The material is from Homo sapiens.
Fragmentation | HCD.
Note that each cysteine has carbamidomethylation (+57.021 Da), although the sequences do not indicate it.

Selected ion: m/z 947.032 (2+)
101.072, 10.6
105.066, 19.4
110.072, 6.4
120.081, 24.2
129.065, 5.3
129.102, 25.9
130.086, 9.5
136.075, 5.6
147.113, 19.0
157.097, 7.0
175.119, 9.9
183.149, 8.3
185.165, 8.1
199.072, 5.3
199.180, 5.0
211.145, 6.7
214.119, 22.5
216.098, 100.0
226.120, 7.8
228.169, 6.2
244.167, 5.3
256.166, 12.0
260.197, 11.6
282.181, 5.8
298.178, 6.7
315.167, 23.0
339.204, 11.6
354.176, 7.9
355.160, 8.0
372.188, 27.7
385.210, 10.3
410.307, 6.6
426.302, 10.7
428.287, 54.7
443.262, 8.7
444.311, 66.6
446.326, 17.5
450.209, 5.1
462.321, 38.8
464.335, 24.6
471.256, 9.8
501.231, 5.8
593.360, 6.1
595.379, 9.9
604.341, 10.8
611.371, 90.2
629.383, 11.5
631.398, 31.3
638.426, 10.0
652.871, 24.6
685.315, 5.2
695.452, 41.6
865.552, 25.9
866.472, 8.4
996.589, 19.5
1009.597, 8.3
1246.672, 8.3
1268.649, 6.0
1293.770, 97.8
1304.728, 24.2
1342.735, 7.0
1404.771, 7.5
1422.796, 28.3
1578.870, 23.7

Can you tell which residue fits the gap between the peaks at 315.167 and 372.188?
The spacing of 57.021 matches glycine (G), whose residue mass is 57.021.

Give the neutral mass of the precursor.
It is 1892.049 Da, since (m/z − 1.00728) × 2 gives that value.

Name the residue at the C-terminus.
Residue: lysine (K).

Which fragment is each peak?
y1 (147.113), y2 (260.197), y4 (428.287), y6 (638.426), y7 (695.452), y9 (865.552), y10 (996.589), y13 (1293.770), y14 (1422.796), b2 (216.098), b3 (315.167), b4 (372.188), b5 (471.256), y1-H2O (129.102), y1-NH3 (130.086), b2-NH3 (199.072), b4-H2O (354.176), b4-NH3 (355.160), a5 (443.262), internal VG (157.097), internal PI-CO (183.149), internal PI (211.145), internal VGV (256.166), internal IPA (282.181), internal PSI (298.178), internal VGVE (385.210), imm Q (101.072)

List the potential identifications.
SQVGVEPSIMGIGPIPAIK
Conf.: 0.99
Other possibilities: none

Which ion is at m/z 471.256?
Identity of m/z 471.256: b5 - the first 5 residues (SQVGV), charge 1+.

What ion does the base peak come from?
The peak at m/z 216.098 is assigned to b2, which represents the first 2 residues (SQ), charge 1+.

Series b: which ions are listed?
b2, b3, b4 and b5.